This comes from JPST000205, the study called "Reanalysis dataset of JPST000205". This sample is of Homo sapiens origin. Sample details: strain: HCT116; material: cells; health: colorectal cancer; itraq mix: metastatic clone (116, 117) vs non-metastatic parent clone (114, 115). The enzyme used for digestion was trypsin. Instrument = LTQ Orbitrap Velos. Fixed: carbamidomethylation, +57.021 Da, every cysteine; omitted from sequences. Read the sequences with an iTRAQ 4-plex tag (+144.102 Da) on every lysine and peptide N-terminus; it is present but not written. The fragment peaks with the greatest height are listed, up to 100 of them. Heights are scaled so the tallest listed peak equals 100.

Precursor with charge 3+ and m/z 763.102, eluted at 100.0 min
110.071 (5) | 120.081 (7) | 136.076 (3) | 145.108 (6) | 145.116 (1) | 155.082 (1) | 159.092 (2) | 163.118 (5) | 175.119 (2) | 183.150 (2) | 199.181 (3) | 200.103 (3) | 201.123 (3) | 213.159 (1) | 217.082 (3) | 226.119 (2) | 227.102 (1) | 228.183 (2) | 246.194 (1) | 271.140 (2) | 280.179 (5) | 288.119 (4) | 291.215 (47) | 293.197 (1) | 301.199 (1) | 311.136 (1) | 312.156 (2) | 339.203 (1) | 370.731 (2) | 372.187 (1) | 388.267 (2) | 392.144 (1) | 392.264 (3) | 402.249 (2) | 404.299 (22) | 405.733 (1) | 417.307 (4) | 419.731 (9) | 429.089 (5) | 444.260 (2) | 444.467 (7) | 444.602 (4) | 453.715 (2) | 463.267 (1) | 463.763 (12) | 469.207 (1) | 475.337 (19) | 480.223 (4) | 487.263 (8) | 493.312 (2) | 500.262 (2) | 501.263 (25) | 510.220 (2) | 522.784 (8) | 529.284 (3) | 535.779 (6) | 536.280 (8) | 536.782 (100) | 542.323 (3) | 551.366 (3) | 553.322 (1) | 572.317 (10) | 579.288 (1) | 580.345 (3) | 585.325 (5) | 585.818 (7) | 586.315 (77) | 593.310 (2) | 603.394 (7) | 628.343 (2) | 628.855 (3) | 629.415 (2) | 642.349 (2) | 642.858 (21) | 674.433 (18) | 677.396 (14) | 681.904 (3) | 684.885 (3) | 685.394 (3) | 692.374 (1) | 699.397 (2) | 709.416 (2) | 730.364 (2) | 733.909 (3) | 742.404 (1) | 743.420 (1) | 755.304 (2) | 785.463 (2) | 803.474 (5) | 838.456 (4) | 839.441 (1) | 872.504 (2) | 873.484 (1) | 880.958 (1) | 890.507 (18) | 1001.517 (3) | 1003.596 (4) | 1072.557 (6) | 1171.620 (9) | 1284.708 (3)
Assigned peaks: 291.215 -> y1 +K, 404.299 -> y2 +I, 475.337 -> y3 +A, 603.394 -> y4 +Q, 674.433 -> y5 +A, 803.474 -> y6 +E, 890.507 -> y7 +S, 1003.596 -> y8 +I, 709.416 -> b3 +YKE, 838.456 -> b4 +E, 419.731 -> b4(2+), 1001.517 -> b5 +Y, 501.263 -> b5(2+), 1072.557 -> b6 +A, 536.782 -> b6(2+), 1171.620 -> b7 +V, 586.315 -> b7(2+), 1284.708 -> b8 +L, 642.858 -> b8(2+), 699.397 -> b9(2+) +I, 785.463 -> y6-H2O, 872.504 -> y7-H2O, 873.484 -> y7-NH3, 733.909 -> b10-H2O(2+), 280.179 -> a1, 200.103 -> internal AQ, 201.123 -> internal IS, 213.159 -> internal VL, 217.082 -> internal SE, 271.140 -> internal AQA, 288.119 -> internal SEA, 402.249 -> internal KE, 136.076 -> imm. Y, 145.108 -> tag ion
Top hit: YKEEYAVLISEAQAIK [0.99]
Modified residues: only the fixed ones
Formula: C97[13C]9H171N22[15N]3O30
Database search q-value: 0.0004
Source protein: Cytoplasmic dynein 1 heavy chain 1 (DYNC1H1, Q14204)
Location: 3447-3462
Species: Homo sapiens
Precursor neutral mass: 2286.284 Da